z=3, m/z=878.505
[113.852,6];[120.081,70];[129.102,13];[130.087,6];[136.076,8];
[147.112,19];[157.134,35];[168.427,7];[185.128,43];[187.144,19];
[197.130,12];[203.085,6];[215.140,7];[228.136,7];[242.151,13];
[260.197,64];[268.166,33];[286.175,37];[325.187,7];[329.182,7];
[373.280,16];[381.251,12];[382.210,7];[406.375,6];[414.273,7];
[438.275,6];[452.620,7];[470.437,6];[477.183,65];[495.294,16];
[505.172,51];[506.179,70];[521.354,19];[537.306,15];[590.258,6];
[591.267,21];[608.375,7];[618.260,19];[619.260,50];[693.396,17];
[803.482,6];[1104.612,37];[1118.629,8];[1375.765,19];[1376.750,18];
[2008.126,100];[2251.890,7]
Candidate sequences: {"ALTLGGIPVVSHLGLTPQSVGVLGGYK": "90%"}
Formula: C121H201N31O34 | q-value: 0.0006 | Observed mass: 2632.493 Da
What each peak is:
[113.852,6] (unknown);[120.081,70] (unknown);[129.102,13] (y1-18);[130.087,6] (y1-17);[136.076,8] (immonium Y);
[147.112,19] (y1);[157.134,35] (a2);[168.427,7] (unknown);[185.128,43] (b2);[187.144,19] (unknown);
[197.130,12] (unknown);[203.085,6] (unknown);[215.140,7] (unknown);[228.136,7] (internal LGG);[242.151,13] (unknown);
[260.197,64] (unknown);[268.166,33] (b3-18);[286.175,37] (b3);[325.187,7] (internal GGIP);[329.182,7] (internal TLGG);
[373.280,16] (unknown);[381.251,12] (b4-18);[382.210,7] (unknown);[406.375,6] (unknown);[414.273,7] (unknown);
[438.275,6] (b5-18);[452.620,7] (unknown);[470.437,6] (unknown);[477.183,65] (unknown);[495.294,16] (b6-18);
[505.172,51] (unknown);[506.179,70] (unknown);[521.354,19] (unknown);[537.306,15] (y5);[590.258,6] (unknown);
[591.267,21] (unknown);[608.375,7] (b7-18);[618.260,19] (unknown);[619.260,50] (unknown);[693.396,17] (y7);
[803.482,6] (unknown);[1104.612,37] (y11);[1118.629,8] (unknown);[1375.765,19] (y14);[1376.750,18] (unknown);
[2008.126,100] (y20);[2251.890,7] (unknown)

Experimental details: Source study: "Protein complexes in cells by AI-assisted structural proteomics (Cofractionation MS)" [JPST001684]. The sample material stems from Bacillus subtilis subsp. subtilis str. 168. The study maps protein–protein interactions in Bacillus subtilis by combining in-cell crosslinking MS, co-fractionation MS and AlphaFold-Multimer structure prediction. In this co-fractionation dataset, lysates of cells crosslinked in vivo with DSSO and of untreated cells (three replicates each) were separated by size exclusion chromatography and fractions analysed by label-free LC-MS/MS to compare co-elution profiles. Digestion of the proteins employed trypsin. Spectrometer: Q Exactive.